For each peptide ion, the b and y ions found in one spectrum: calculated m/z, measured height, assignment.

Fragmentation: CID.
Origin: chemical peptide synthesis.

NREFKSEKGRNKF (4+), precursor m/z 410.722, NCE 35
m/z = 965.516; rel = 0.6; ann = y_8 / m/z = 891.432; rel = 1.0; ann = b_7 / m/z = 878.484; rel = 0.1; ann = y_7 / m/z = 763.415; rel = 0.1; ann = y_12²⁺ / m/z = 762.389; rel = 0.2; ann = b_6 /
m/z = 749.442; rel = 2.6; ann = y_6 / m/z = 737.897; rel = 0.1; ann = b_12²⁺ / m/z = 675.357; rel = 11.4; ann = b_5 / m/z = 621.347; rel = 7.5; ann = y_5 / m/z = 620.844; rel = 0.8; ann = y_10²⁺ /
m/z = 616.828; rel = 0.6; ann = b_10²⁺ / m/z = 564.325; rel = 3.4; ann = y_4 / m/z = 547.309; rel = 64.7; ann = y_9²⁺ / m/z = 547.262; rel = 64.7; ann = b_4 / m/z = 538.778; rel = 19.2; ann = b_9²⁺ /
m/z = 510.267; rel = 4.5; ann = b_8²⁺ / m/z = 509.279; rel = 4.5; ann = y_12³⁺ / m/z = 483.262; rel = 100.0; ann = y_8²⁺ / m/z = 457.246; rel = 7.2; ann = y_11³⁺ / m/z = 449.569; rel = 7.1; ann = b_11³⁺ /
m/z = 446.220; rel = 5.8; ann = b_7²⁺ / m/z = 439.746; rel = 8.0; ann = y_7²⁺ / m/z = 414.231; rel = 3.5; ann = y_10³⁺ / m/z = 400.194; rel = 92.3; ann = b_3 / m/z = 381.698; rel = 5.2; ann = b_6²⁺ /
m/z = 375.224; rel = 29.0; ann = y_6²⁺ / m/z = 365.209; rel = 24.4; ann = y_9³⁺ / m/z = 359.521; rel = 16.7; ann = b_9³⁺ / m/z = 340.514; rel = 1.7; ann = b_8³⁺ / m/z = 338.182; rel = 3.3; ann = b_5²⁺ /
m/z = 322.510; rel = 17.7; ann = y_8³⁺ / m/z = 311.177; rel = 4.7; ann = y_5²⁺ / m/z = 297.815; rel = 0.6; ann = b_7³⁺ / m/z = 294.181; rel = 2.7; ann = y_2 / m/z = 282.666; rel = 0.7; ann = y_4²⁺ /
m/z = 274.135; rel = 0.2; ann = b_4²⁺ / m/z = 271.151; rel = 6.1; ann = b_2 / m/z = 254.801; rel = 0.6; ann = b_6³⁺ / m/z = 225.791; rel = 1.0; ann = b_5³⁺ / m/z = 207.787; rel = 0.3; ann = y_5³⁺ /
m/z = 204.616; rel = 0.2; ann = y_3²⁺ / m/z = 188.780; rel = 2.0; ann = y_4³⁺ / m/z = 166.086; rel = 10.9; ann = y_1 / m/z = 136.079; rel = 0.1; ann = b_2²⁺

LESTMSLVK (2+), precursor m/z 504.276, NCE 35
m/z = 894.460; rel = 4.9; ann = y_8 / m/z = 861.439; rel = 2.4; ann = b_8 / m/z = 765.417; rel = 100.0; ann = y_7 / m/z = 762.370; rel = 0.8; ann = b_7 / m/z = 678.385; rel = 6.1; ann = y_6 /
m/z = 649.286; rel = 0.3; ann = b_6 / m/z = 577.338; rel = 4.4; ann = y_5 / m/z = 562.254; rel = 1.0; ann = b_5 / m/z = 447.734; rel = 1.3; ann = y_8²⁺ / m/z = 446.297; rel = 3.9; ann = y_4 /
m/z = 431.214; rel = 1.1; ann = b_4 / m/z = 383.212; rel = 0.4; ann = y_7²⁺ / m/z = 359.265; rel = 1.1; ann = y_3 / m/z = 339.696; rel = 0.1; ann = y_6²⁺ / m/z = 330.166; rel = 2.8; ann = b_3 /
m/z = 246.181; rel = 1.6; ann = y_2 / m/z = 243.134; rel = 37.5; ann = b_2 / m/z = 223.652; rel = 0.1; ann = y_4²⁺ / m/z = 147.113; rel = 0.7; ann = y_1

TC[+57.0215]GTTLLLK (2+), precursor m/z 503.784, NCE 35
m/z = 905.512; rel = 2.6; ann = y_8 / m/z = 860.455; rel = 2.4; ann = b_8 / m/z = 747.371; rel = 3.2; ann = b_7 / m/z = 745.482; rel = 100.0; ann = y_7 / m/z = 688.460; rel = 6.4; ann = y_6 /
m/z = 634.286; rel = 0.7; ann = b_6 / m/z = 587.413; rel = 5.1; ann = y_5 / m/z = 521.202; rel = 0.2; ann = b_5 / m/z = 486.365; rel = 5.8; ann = y_4 / m/z = 453.260; rel = 16.7; ann = y_8²⁺ /
m/z = 420.155; rel = 2.0; ann = b_4 / m/z = 373.281; rel = 3.5; ann = y_3 / m/z = 373.245; rel = 3.5; ann = y_7²⁺ / m/z = 319.107; rel = 1.7; ann = b_3 / m/z = 294.210; rel = 0.1; ann = y_5²⁺ /
m/z = 262.086; rel = 25.9; ann = b_2 / m/z = 260.197; rel = 3.2; ann = y_2 / m/z = 147.113; rel = 0.8; ann = y_1

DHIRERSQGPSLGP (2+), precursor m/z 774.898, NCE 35
m/z = 1376.703; rel = 0.1; ann = b_12 / m/z = 1296.702; rel = 0.1; ann = y_12 / m/z = 1263.619; rel = 0.1; ann = b_11 / m/z = 1183.618; rel = 0.1; ann = y_11 / m/z = 1176.587; rel = 0.1; ann = b_10 /
m/z = 1079.534; rel = 0.4; ann = b_9 / m/z = 1027.517; rel = 1.3; ann = y_10 / m/z = 1022.513; rel = 0.4; ann = b_8 / m/z = 898.474; rel = 2.9; ann = y_9 / m/z = 894.454; rel = 0.3; ann = b_7 /
m/z = 807.422; rel = 0.7; ann = b_6 / m/z = 742.373; rel = 1.3; ann = y_8 / m/z = 717.384; rel = 100.0; ann = y_13²⁺ / m/z = 717.366; rel = 100.0; ann = b_13²⁺ / m/z = 688.855; rel = 1.3; ann = b_12²⁺ /
m/z = 655.341; rel = 0.4; ann = y_7 / m/z = 651.321; rel = 2.4; ann = b_5 / m/z = 648.855; rel = 1.2; ann = y_12²⁺ / m/z = 632.313; rel = 1.0; ann = b_11²⁺ / m/z = 592.313; rel = 0.9; ann = y_11²⁺ /
m/z = 588.797; rel = 0.4; ann = b_10²⁺ / m/z = 540.271; rel = 0.7; ann = b_9²⁺ / m/z = 527.282; rel = 0.8; ann = y_6 / m/z = 522.278; rel = 0.8; ann = b_4 / m/z = 514.262; rel = 0.3; ann = y_10²⁺ /
m/z = 511.760; rel = 0.2; ann = b_8²⁺ / m/z = 470.261; rel = 0.5; ann = y_5 / m/z = 447.731; rel = 0.2; ann = b_7²⁺ / m/z = 373.208; rel = 0.2; ann = y_4 / m/z = 366.177; rel = 0.8; ann = b_3 /
m/z = 286.176; rel = 0.2; ann = y_3 / m/z = 253.093; rel = 0.7; ann = b_2

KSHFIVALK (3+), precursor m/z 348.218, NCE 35
m/z = 783.451; rel = 1.2; ann = b_7 / m/z = 712.414; rel = 0.6; ann = b_6 / m/z = 690.455; rel = 2.7; ann = y_6 / m/z = 613.346; rel = 1.8; ann = b_5 / m/z = 543.386; rel = 16.5; ann = y_5 /
m/z = 500.262; rel = 7.0; ann = b_4 / m/z = 457.777; rel = 34.0; ann = y_8²⁺ / m/z = 448.771; rel = 17.6; ann = b_8²⁺ / m/z = 430.302; rel = 100.0; ann = y_4 / m/z = 414.261; rel = 5.3; ann = y_7²⁺ /
m/z = 392.229; rel = 9.9; ann = b_7²⁺ / m/z = 356.711; rel = 6.4; ann = b_6²⁺ / m/z = 353.193; rel = 8.5; ann = b_3 / m/z = 345.731; rel = 3.1; ann = y_6²⁺ / m/z = 331.234; rel = 29.3; ann = y_3 /
m/z = 307.176; rel = 44.3; ann = b_5²⁺ / m/z = 272.197; rel = 6.8; ann = y_5²⁺ / m/z = 260.197; rel = 6.3; ann = y_2 / m/z = 250.634; rel = 7.0; ann = b_4²⁺ / m/z = 215.655; rel = 9.8; ann = y_4²⁺ /
m/z = 177.100; rel = 1.6; ann = b_3²⁺ / m/z = 166.121; rel = 1.0; ann = y_3²⁺ / m/z = 147.113; rel = 17.1; ann = y_1

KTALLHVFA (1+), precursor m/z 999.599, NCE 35
m/z = 910.551; rel = 57.1; ann = b_8 / m/z = 871.504; rel = 4.6; ann = y_8 / m/z = 770.456; rel = 2.6; ann = y_7 / m/z = 763.482; rel = 100.0; ann = b_7 / m/z = 699.419; rel = 1.8; ann = y_6 /
m/z = 664.414; rel = 20.7; ann = b_6 / m/z = 586.335; rel = 2.4; ann = y_5 / m/z = 527.355; rel = 5.0; ann = b_5 / m/z = 473.251; rel = 6.0; ann = y_4 / m/z = 414.271; rel = 0.5; ann = b_4 /
m/z = 336.192; rel = 0.2; ann = y_3 / m/z = 301.187; rel = 0.1; ann = b_3

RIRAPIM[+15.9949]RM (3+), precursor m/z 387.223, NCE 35
m/z = 734.369; rel = 2.2; ann = y_6 / m/z = 663.332; rel = 9.5; ann = y_5 / m/z = 594.383; rel = 0.3; ann = b_5 / m/z = 566.279; rel = 4.4; ann = y_4 / m/z = 505.806; rel = 17.3; ann = b_8²⁺ /
m/z = 502.281; rel = 6.0; ann = y_8²⁺ / m/z = 497.331; rel = 100.0; ann = b_4 / m/z = 453.195; rel = 21.3; ann = y_3 / m/z = 445.739; rel = 1.9; ann = y_7²⁺ / m/z = 426.294; rel = 0.7; ann = b_3 /
m/z = 367.688; rel = 50.1; ann = y_6²⁺ / m/z = 354.237; rel = 18.8; ann = b_6²⁺ / m/z = 332.169; rel = 84.5; ann = y_5²⁺ / m/z = 306.159; rel = 3.5; ann = y_2 / m/z = 297.695; rel = 1.0; ann = b_5²⁺ /
m/z = 283.643; rel = 0.5; ann = y_4²⁺ / m/z = 270.192; rel = 3.6; ann = b_2 / m/z = 249.169; rel = 17.9; ann = b_4²⁺ / m/z = 227.101; rel = 2.3; ann = y_3²⁺ / m/z = 213.650; rel = 32.8; ann = b_3²⁺ /
m/z = 153.583; rel = 0.6; ann = y_2²⁺ / m/z = 150.058; rel = 3.0; ann = y_1

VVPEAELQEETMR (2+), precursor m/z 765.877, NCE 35
m/z = 1356.635; rel = 0.4; ann = b_12 / m/z = 1332.610; rel = 2.9; ann = y_11 / m/z = 1235.557; rel = 0.2; ann = y_10 / m/z = 1225.595; rel = 0.5; ann = b_11 / m/z = 1124.547; rel = 1.2; ann = b_10 /
m/z = 1106.515; rel = 1.2; ann = y_9 / m/z = 1035.478; rel = 1.6; ann = y_8 / m/z = 995.504; rel = 1.1; ann = b_9 / m/z = 906.435; rel = 1.6; ann = y_7 / m/z = 866.462; rel = 1.2; ann = b_8 /
m/z = 793.351; rel = 2.1; ann = y_6 / m/z = 738.403; rel = 2.8; ann = b_7 / m/z = 716.343; rel = 0.8; ann = y_12²⁺ / m/z = 666.809; rel = 100.0; ann = y_11²⁺ / m/z = 665.292; rel = 2.1; ann = y_5 /
m/z = 625.319; rel = 1.1; ann = b_6 / m/z = 618.282; rel = 0.3; ann = y_10²⁺ / m/z = 536.250; rel = 1.3; ann = y_4 / m/z = 518.242; rel = 0.1; ann = y_8²⁺ / m/z = 496.277; rel = 0.5; ann = b_5 /
m/z = 425.239; rel = 0.2; ann = b_4 / m/z = 407.207; rel = 1.4; ann = y_3 / m/z = 397.179; rel = 0.2; ann = y_6²⁺ / m/z = 306.159; rel = 0.4; ann = y_2 / m/z = 296.197; rel = 0.1; ann = b_3

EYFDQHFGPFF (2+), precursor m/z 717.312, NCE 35
m/z = 1304.573; rel = 1.0; ann = y_10 / m/z = 1268.537; rel = 3.1; ann = b_10 / m/z = 1141.510; rel = 7.1; ann = y_9 / m/z = 1121.469; rel = 8.4; ann = b_9 / m/z = 1024.416; rel = 6.0; ann = b_8 /
m/z = 994.442; rel = 11.7; ann = y_8 / m/z = 967.394; rel = 3.5; ann = b_7 / m/z = 879.415; rel = 5.0; ann = y_7 / m/z = 820.326; rel = 3.3; ann = b_6 / m/z = 751.356; rel = 9.7; ann = y_6 /
m/z = 652.790; rel = 10.5; ann = y_10²⁺ / m/z = 634.772; rel = 100.0; ann = b_10²⁺ / m/z = 614.297; rel = 11.3; ann = y_5 / m/z = 571.259; rel = 16.2; ann = y_9²⁺ / m/z = 555.209; rel = 4.2; ann = b_4 /
m/z = 512.712; rel = 3.7; ann = b_8²⁺ / m/z = 484.201; rel = 1.4; ann = b_7²⁺ / m/z = 467.229; rel = 7.3; ann = y_4 / m/z = 440.211; rel = 3.0; ann = y_7²⁺ / m/z = 440.182; rel = 3.0; ann = b_3 /
m/z = 410.207; rel = 9.6; ann = y_3 / m/z = 376.182; rel = 2.4; ann = y_6²⁺ / m/z = 313.155; rel = 14.1; ann = y_2 / m/z = 293.113; rel = 2.8; ann = b_2

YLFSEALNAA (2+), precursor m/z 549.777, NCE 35
m/z = 1009.499; rel = 27.2; ann = b_9 / m/z = 938.462; rel = 76.8; ann = b_8 / m/z = 935.483; rel = 1.4; ann = y_9 / m/z = 824.419; rel = 100.0; ann = b_7 / m/z = 822.399; rel = 17.2; ann = y_8 /
m/z = 711.335; rel = 77.9; ann = b_6 / m/z = 675.331; rel = 19.0; ann = y_7 / m/z = 640.298; rel = 55.7; ann = b_5 / m/z = 588.299; rel = 13.9; ann = y_6 / m/z = 511.255; rel = 51.8; ann = b_4 /
m/z = 459.256; rel = 71.0; ann = y_5 / m/z = 424.223; rel = 33.3; ann = b_3 / m/z = 388.219; rel = 40.1; ann = y_4 / m/z = 277.155; rel = 18.4; ann = b_2 / m/z = 275.135; rel = 37.3; ann = y_3 /
m/z = 161.092; rel = 6.2; ann = y_2